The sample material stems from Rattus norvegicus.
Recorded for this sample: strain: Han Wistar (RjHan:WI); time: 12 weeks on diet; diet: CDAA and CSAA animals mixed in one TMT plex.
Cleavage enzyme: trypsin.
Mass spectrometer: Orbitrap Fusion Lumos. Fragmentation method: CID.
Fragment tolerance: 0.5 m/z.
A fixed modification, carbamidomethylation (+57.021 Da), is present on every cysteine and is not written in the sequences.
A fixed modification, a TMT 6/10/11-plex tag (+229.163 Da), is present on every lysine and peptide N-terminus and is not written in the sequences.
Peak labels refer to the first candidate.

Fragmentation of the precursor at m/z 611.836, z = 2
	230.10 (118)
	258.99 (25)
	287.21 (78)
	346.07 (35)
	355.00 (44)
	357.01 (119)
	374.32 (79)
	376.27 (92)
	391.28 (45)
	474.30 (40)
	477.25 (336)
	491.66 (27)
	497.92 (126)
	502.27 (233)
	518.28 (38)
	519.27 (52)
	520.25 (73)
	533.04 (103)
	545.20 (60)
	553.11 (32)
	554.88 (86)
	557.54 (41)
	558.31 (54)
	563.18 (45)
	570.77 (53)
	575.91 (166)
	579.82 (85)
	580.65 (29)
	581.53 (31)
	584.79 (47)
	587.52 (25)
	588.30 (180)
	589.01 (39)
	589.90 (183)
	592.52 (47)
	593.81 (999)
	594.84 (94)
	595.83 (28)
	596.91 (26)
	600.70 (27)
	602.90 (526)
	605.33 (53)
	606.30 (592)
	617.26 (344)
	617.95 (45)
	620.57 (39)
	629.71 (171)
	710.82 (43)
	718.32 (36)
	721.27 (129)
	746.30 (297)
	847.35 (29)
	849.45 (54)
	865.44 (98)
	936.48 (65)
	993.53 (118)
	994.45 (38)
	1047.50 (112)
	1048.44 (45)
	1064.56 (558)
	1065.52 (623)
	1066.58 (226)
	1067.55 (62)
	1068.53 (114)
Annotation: 287.21 -> b1, 374.32 -> b2, 376.27 -> y1, 474.30 -> a3, 477.25 -> y2, 502.27 -> b3, 588.30 -> y3-H2O, 602.90 -> p-H2O^2, 606.30 -> y3, 617.26 -> b4, 718.32 -> a5, 721.27 -> y4, 746.30 -> b5, 847.35 -> b6, 849.45 -> y5, 936.48 -> y6
Peptide call: GSQDETK
Posterior probability: 99%
PTMs: only the fixed ones; Theoretical neutral mass: 1221.6607 Da; Bonds covered: 6 of 6; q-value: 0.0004; Source protein: Long-chain fatty acid transport protein 5 (Slc27a5, Q9ES38); Taxon: Rattus norvegicus; Order taken from the database: none